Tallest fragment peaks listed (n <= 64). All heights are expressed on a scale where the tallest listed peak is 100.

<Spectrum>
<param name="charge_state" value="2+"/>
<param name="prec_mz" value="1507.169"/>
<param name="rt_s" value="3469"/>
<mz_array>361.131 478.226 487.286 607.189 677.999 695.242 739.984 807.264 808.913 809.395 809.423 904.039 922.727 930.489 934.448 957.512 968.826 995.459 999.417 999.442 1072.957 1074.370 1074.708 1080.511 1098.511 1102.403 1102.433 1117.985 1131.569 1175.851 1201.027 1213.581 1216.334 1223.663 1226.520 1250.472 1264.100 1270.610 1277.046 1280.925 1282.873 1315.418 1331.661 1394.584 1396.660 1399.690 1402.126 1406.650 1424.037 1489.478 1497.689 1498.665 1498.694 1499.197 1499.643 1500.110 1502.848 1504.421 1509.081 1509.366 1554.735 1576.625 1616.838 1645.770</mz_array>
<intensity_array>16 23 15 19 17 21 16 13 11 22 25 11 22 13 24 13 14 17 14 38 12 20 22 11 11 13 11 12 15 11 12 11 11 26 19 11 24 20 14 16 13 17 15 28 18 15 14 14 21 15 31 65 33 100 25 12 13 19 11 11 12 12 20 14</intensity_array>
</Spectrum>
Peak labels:
mz,ion
807.264,b9
999.442,y9
1098.511,y10
1498.665,p-NH3^2+
Potential peptides:
* DSCQGDSGGPVVCNGQLQGIVSWGYGCAQK [0.60]

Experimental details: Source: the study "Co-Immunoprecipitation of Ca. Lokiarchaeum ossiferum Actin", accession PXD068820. The sample was prepared from Candidatus Lokiarchaeum ossiferum. The study asks which proteins interact with the archaeal actin homologue (Lokiactin) in the Asgard archaeon Candidatus Lokiarchaeum ossiferum, as part of work on actin-dependent protrusion dynamics and crawling motility. Formaldehyde-crosslinked enrichment cultures were lysed, and Lokiactin complexes were immunoprecipitated with an anti-Lokiactin antibody, with IgG beads as the negative control, in replicate pull-downs. Sample conditions: material: formaldehyde-crosslinked cell lysate; treatment: anti-Lokiactin antibody pull-down; extract: immunoprecipitation, on-bead digest. Peptides were produced with trypsin as the protease. The instrument used was timsTOF HT.